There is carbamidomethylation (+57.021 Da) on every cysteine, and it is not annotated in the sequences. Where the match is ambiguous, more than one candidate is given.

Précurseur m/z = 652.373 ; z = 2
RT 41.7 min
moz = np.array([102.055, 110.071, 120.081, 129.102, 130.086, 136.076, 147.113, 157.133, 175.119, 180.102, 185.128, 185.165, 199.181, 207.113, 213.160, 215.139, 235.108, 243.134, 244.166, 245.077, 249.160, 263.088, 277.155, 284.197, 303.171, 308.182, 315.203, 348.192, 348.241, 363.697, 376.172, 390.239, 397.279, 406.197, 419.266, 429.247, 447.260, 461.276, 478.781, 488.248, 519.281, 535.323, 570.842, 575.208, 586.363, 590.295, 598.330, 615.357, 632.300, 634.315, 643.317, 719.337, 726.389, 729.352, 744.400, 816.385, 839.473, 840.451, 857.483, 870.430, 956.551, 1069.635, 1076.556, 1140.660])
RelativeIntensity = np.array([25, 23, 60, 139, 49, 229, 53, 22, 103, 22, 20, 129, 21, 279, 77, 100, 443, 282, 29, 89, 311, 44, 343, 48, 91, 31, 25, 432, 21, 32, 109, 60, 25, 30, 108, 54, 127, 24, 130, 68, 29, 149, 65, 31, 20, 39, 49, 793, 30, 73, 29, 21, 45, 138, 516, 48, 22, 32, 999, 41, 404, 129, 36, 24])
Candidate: YALVLEPTNKR, firm, 99%
Modified residues: none | Formula: C59H98N16O17 | Bonds covered: 7 of 10
Explained peaks:
mz,ion
102.055,imm. E
136.076,imm. Y
157.133,int(AL-CO)
175.119,y1
185.128,int(AL)
185.165,int(LV-CO)
207.113,a2
213.160,int(LV)
215.139,int(LE-CO)
235.108,b2
243.134,int(LE)
284.197,int(ALV)
308.182,y5++
348.192,b3
363.697,y6-H2O++
397.279,int(ALVL)
419.266,a4
429.247,y7++
447.260,b4
478.781,y8++
535.323,y9++
570.842,y10++
598.330,y5-NH3
615.357,y5
726.389,y6-H2O
744.400,y6
839.473,y7-H2O
840.451,y7-NH3
857.483,y7
956.551,y8
1069.635,y9

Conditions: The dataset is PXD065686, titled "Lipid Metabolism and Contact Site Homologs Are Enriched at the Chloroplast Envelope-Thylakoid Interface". Source organism: Lathyrus oleraceus. Pea chloroplasts were lysed, and membranes were separated on discontinuous then continuous sucrose gradients. Fractions were TCA-precipitated, gel-loaded and digested in-gel with trypsin. Peptides were run by nano-LC-MS/MS on a CSH C18 column with an Orbitrap Eclipse and searched with Mascot. Experimental condition: material: chloroplast membrane fraction; extract: sucrose gradient membrane fraction, in-gel tryptic digest. Digestion was done with trypsin. These spectra were measured on Orbitrap Eclipse.